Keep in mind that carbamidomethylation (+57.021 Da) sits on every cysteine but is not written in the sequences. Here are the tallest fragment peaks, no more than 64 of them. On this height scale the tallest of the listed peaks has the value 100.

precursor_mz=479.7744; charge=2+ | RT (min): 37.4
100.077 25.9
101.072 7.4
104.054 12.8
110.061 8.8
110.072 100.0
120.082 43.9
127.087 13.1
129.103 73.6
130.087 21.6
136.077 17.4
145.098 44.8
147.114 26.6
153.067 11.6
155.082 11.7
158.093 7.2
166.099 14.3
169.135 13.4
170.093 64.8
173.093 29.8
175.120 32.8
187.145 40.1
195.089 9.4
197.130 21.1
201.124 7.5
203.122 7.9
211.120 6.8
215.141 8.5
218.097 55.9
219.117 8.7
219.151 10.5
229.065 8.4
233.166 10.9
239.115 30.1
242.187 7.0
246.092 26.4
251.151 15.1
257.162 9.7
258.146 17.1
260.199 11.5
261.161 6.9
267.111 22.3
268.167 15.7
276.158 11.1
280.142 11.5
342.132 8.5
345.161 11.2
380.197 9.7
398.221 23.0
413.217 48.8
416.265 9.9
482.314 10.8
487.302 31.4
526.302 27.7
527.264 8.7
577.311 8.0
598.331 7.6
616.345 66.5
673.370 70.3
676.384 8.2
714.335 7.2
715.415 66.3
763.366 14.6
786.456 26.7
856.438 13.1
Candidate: ATIFLHEK
Certainty: very high
Elemental formula: C45H71N11O12
Precursor error: +6.1 ppm
Explained intensity: 42%
Backbone bonds with an ion: 6 of 7
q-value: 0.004
Organism: Candida albicans
Observed mass: 957.534 Da
Residues the ladder does not order: A1-T2
Annotation:
110.072: imm(H)
120.082: imm(F)
129.103: y1-H2O
130.087: y1-NH3
145.098: a2
147.114: y1
155.082: b2-H2O
173.093: b2
258.146: y2-H2O
268.167: b3-H2O
276.158: y2
380.197: int(LHE)
398.221: int(FLH)
413.217: y3
526.302: y4
527.264: int(FLHE)
673.370: y5
786.456: y6

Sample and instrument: The origin of the sample is Candida albicans. Experimental condition: material: isolated mitochondria; extract: FASP trypsin digest. Proteins were cut into peptides with trypsin. Acquired on LTQ Orbitrap Elite with HCD.